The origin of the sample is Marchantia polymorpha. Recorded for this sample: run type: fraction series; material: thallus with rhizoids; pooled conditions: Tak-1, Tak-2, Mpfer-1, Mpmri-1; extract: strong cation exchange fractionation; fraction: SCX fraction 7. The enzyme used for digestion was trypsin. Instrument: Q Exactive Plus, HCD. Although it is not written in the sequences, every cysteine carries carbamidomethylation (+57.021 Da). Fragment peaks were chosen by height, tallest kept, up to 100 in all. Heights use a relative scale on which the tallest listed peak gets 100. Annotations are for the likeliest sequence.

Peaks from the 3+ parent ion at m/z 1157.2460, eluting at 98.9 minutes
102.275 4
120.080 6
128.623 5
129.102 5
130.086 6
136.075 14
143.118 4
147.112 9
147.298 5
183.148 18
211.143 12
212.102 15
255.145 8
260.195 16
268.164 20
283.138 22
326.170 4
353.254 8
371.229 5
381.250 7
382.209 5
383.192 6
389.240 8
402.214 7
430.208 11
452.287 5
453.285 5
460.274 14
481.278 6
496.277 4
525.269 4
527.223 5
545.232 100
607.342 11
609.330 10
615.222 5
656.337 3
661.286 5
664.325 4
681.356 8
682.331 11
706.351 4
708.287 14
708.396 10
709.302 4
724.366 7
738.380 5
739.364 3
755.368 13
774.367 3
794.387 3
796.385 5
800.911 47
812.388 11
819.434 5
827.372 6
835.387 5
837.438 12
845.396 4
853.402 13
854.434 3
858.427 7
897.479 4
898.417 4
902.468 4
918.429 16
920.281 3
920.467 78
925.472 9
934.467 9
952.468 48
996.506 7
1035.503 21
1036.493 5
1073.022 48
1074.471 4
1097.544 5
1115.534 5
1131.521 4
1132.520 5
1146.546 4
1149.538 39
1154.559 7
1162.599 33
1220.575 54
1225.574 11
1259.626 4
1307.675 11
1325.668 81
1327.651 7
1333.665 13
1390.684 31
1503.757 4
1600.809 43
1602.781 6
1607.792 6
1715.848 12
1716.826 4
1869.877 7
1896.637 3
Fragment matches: 147.112 y1, 260.195 y2, 389.240 y3, 460.274 y4, 607.342 y5, 708.396 y6, 920.467 y8, 1035.503 y9, 1149.538 y10, 1220.575 y11, 1333.665 y12, 1390.684 y13, 1503.757 y14, 1600.809 y15, 800.911 y15^2, 1715.848 y16, 858.427 y16^2, 1073.022 y21^2, 1154.559 y22^2, 1259.626 y24^2, 481.278 b6, 609.330 b8, 724.366 b9, 837.438 b10, 952.468 b11, 1162.599 b13, 1325.668 b14, 1607.792 b18, 1869.877 b20, 130.086 y1-17, 371.229 y3-18, 902.468 y8-18, 1131.521 y10-18, 1132.520 y10-17, 706.351 b9-18, 819.434 b10-18, 934.467 b11-18, 1307.675 b14-18, 129.102 a2, 183.148 int PL-28, 211.143 int PL, 212.102 int GGP, 268.164 int GPL, 283.138 int PGGA, 326.170 int LDP, 381.250 int PLGL, 383.192 int DPLG, 430.208 int PGGAF, 452.287 int PLGLA, 545.232 int PGGAFD, 120.080 Imm-F, 136.075 Imm-Y
Assignment: VGGGPLGADLDPIYPGGAFDPLGLANDPDTFAELK (0.99)
Formula: C158H237N37O51
Theoretical neutral mass: 3468.7089 Da
Error: +2.1 ppm
Share of listed intensity explained: 77%
Bonds covered: 23 of 34
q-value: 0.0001
From protein: Chlorophyll a-b binding protein, chloroplastic (AXG93_2886s1110, A0A176WMR9)
Residues: 178-212
Taxon: Marchantia polymorpha
Residues whose order the peaks leave open: V1-L6, G7-A8, P12-I13, P15-A18, P28-D29